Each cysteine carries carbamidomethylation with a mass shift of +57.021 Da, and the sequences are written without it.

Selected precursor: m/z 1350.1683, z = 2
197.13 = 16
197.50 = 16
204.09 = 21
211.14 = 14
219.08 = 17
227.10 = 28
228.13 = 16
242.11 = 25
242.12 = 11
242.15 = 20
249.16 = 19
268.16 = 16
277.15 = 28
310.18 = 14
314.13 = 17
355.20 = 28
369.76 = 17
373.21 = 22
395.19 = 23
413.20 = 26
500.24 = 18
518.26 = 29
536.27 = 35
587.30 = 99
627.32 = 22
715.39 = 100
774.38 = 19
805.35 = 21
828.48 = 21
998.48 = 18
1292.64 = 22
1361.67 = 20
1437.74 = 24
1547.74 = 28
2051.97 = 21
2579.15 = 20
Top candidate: YLSTALFQDLWDEM(ox)AALKPESVGV
Estimated confidence: good
Runners-up: none
Modified residues: oxidation on M14; Chemical formula: C123H187N27O39S; Cleavages seen: 7 of 23; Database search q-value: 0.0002; Protein: Cysteine synthase (CysK, B7S487); Stretches of unproven order: Y1-L2, S3-A5, L6-L10, D12-A16, P19-V24
Marked peaks: int(M(ox)A) at 219.08, int(PE) at 227.10, a2 at 249.16, b2 at 277.15, int(PES) at 314.13, int(KPE) at 355.20, int(LSTA) at 373.21, int(PESV) at 413.20, b5-H2O at 518.26, b5 at 536.27, y6 at 587.30, y7 at 715.39, y14++ at 774.38, y8 at 828.48, y13 at 1361.67, y14 at 1547.74

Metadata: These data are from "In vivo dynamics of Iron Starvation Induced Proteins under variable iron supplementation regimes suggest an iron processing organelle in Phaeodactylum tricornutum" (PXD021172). The sample was taken from Phaeodactylum tricornutum. Sample details: material: cells. Proteins were digested with trypsin. Source instrument: Q Exactive Plus.